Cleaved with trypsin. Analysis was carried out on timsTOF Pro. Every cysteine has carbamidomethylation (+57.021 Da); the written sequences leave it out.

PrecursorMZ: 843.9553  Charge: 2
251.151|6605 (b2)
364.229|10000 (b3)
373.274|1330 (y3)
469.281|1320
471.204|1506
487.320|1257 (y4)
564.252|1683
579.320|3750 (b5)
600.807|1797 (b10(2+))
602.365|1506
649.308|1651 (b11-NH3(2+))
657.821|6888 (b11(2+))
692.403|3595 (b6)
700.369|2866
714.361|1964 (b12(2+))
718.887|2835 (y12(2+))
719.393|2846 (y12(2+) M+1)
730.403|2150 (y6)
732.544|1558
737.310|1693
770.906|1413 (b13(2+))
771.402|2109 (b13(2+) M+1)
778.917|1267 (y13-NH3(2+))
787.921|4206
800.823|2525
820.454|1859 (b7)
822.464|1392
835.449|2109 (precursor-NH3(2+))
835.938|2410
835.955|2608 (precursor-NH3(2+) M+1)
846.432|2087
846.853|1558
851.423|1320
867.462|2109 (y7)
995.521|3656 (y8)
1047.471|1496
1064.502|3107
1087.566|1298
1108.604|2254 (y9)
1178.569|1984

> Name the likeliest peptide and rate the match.
1. LHISQLQHENNILK (prob. 99%)

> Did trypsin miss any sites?
Zero missed sites.

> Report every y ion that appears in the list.
y3, y4, y6, y7, y8, y9 and y12.

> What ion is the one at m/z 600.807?
mz=600.807; ion=b10(2+); description=the first 10 residues (LHISQLQHEN), charge 2+

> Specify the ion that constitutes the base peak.
m/z 364.229: b3, the first 3 residues (LHI), charge 1+.